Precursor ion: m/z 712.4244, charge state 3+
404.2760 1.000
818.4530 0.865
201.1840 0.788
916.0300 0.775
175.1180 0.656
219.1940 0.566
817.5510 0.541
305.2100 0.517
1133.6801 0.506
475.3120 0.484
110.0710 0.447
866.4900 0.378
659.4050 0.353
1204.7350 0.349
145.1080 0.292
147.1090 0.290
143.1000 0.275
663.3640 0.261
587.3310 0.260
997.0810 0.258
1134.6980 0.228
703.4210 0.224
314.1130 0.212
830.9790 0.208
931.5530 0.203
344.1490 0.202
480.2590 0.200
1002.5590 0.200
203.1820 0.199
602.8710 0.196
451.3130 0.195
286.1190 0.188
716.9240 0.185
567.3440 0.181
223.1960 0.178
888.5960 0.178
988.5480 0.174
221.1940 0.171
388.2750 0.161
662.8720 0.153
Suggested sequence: [+304.2054]-VALDDLAGSTAPLK[+304.2054]R [99%]
Molecular formula: C80[13C]14H163N25[15N]2O28; Calculated mass: 2134.2571 Da; Mass error: -2.7 ppm; Share of listed intensity explained: 53%; Bonds covered: 9 of 14; Protein match: Uncharacterized protein (PTTT1_LOCUS52891, A0A8J9XAA0); Position in protein: 8-22; Order not shown by the fragments: L3-D4, G8-T10, P12-K14
Fragment assignments: y(1) (175.1180) | whole tag (305.2100) | b(1) (404.2760) | b(2) (475.3120) | y(8)²⁺ (567.3440) | y(9)²⁺ (602.8710) | y(10)²⁺ (659.4050) | b(4) (703.4210) | y(11)²⁺ (716.9240) | y(4) (817.5510) | b(5) (818.4530) | y(13)²⁺ (830.9790) | y(14)²⁺ (866.4900) | y(5) (888.5960) | b(6) (931.5530) | b(7) (1002.5590) | y(8) (1133.6801) | y(9) (1204.7350)

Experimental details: Sample from Phaeodactylum tricornutum. Experimental condition: material: cells. Protease used: trypsin. MS/MS acquired on LTQ Orbitrap Velos.